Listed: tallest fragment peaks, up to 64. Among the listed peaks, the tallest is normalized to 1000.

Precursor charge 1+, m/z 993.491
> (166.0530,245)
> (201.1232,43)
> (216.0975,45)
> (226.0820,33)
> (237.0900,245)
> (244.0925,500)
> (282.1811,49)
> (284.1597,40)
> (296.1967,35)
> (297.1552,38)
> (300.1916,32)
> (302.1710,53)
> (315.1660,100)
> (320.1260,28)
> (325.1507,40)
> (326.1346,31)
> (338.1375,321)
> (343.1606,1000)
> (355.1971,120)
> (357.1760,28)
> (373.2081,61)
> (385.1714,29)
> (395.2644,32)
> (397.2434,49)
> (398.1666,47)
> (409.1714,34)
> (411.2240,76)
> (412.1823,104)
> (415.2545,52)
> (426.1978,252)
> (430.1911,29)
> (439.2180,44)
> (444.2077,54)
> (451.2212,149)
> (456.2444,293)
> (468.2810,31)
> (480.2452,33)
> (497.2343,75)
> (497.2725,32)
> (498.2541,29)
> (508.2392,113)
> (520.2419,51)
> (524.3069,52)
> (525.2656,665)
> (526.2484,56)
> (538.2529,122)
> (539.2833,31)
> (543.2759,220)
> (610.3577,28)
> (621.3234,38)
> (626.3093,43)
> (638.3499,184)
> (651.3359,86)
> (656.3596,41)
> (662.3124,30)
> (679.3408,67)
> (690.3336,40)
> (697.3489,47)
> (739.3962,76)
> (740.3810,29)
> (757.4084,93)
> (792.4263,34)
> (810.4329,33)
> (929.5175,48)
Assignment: NEVLSITAM[Oxidation]
Probability correct: 0.99
Modified residues: oxidation on M9; Calculated mass: 992.4848 Da; Intensity explained: 73%; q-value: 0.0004; Organism: Homo sapiens
Peak labels:
166.0530 → y1
201.1232 → int LS
216.0975 → a2
237.0900 → y2
244.0925 → b2
282.1811 → int VLS-H2O
284.1597 → int SIT-H2O
300.1916 → int VLS
302.1710 → int SIT
315.1660 → a3
320.1260 → y3-H2O
338.1375 → y3
343.1606 → b3
373.2081 → int SITA
415.2545 → int LSIT
439.2180 → b4-NH3
451.2212 → y4
456.2444 → b4
520.2419 → y5-H2O
525.2656 → b5-H2O
526.2484 → b5-NH3
538.2529 → y5
543.2759 → b5
638.3499 → b6-H2O
651.3359 → y6
656.3596 → b6
739.3962 → b7-H2O
740.3810 → b7-NH3
757.4084 → b7
810.4329 → b8-H2O

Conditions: organism=Homo sapiens. Recorded for this sample: strain: LP-1; material: cell line MHC class I immunopeptides; extract: 20% acetonitrile C18 elution. Digestion protocol: none (no protease). The instrument in this experiment was Q Exactive; ions were fragmented by HCD.